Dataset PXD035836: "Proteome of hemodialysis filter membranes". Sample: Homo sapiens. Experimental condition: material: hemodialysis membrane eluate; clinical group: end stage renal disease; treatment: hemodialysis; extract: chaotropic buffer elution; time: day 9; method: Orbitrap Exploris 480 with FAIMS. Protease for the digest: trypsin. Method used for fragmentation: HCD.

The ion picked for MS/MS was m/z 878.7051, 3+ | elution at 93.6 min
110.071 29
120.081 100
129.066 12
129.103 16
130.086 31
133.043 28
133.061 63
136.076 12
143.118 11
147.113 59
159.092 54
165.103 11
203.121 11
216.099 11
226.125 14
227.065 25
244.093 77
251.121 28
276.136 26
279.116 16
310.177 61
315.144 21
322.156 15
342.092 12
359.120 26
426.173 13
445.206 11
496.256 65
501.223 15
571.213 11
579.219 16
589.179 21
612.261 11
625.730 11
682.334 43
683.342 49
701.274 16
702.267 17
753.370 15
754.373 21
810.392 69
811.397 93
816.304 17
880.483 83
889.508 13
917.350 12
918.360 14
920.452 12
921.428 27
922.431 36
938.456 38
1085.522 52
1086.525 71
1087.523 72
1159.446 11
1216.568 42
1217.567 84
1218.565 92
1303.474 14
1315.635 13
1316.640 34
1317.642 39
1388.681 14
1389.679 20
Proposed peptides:
1. DQDN(deam)DLNTGNC(cam)AVMFQGAWWYK, probability 80%
2. DQDNDLN(deam)TGNC(cam)AVMFQGAWWYK, probability 15%
The fragments leave the site open.
Source protein: Ficolin-2 (FCN2, Q15485) | Protein positions: 247-268 | Species: Homo sapiens | Measured neutral mass: 2633.093 Da
What each peak is (top candidate):
ion	m/z
imm(F)	120.081
GA internal	129.066
y1-H2O	129.103
y1-NH3	130.086
imm(C(cam))	133.043
imm(Y)	136.076
y1	147.113
imm(W)	159.092
a2	216.099
b2-NH3	227.065
b2	244.093
MF-CO internal	251.121
FQ internal	276.136
MF internal	279.116
y2	310.177
GAW internal	315.144
b3-NH3	342.092
b3	359.120
y3	496.256
GAWW internal	501.223
b5	589.179
y4	682.334
b6	702.267
y5	753.370
y6	810.392
b7	816.304
b8	917.350
y7-NH3	921.428
y7	938.456
y8	1085.522
y9	1216.568
y10	1315.635